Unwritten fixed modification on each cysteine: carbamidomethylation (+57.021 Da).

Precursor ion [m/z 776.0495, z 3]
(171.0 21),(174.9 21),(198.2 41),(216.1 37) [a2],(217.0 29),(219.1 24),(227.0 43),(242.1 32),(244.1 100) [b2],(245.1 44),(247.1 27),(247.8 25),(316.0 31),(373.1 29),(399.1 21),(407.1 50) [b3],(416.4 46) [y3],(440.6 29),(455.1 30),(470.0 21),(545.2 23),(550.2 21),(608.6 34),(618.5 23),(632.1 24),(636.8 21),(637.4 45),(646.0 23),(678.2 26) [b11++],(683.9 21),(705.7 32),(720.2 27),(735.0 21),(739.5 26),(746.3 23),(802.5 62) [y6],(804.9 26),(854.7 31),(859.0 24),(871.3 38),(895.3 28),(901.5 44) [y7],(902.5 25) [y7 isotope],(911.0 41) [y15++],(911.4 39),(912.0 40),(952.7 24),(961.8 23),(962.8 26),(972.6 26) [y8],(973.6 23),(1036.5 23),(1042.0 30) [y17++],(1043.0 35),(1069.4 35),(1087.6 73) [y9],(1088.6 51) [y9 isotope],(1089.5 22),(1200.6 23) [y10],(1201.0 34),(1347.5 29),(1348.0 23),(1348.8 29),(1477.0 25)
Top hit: DQYVNTEEFIDAVAWELKR
How sure: almost certain, 99%
Modifications: none
Formula: C105H156N26O34
Monoisotopic mass: 2325.1277 Da
Error: -0.5 ppm
Intensity explained: 31%
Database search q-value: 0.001
Residues the ladder does not order: D1-Q2, N5-F9, A14-E16, L17-R19

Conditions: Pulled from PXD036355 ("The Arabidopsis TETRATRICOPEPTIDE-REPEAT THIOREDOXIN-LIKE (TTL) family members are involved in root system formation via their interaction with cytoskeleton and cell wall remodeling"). The sample comes from Arabidopsis thaliana. Recorded for this sample: material: seedlings (2-week-old); extract: anti-GFP immunoprecipitate. Peptides were produced with trypsin as the protease. Data acquired on Orbitrap Fusion. The fragment scans are low resolution (about ±0.5 m/z).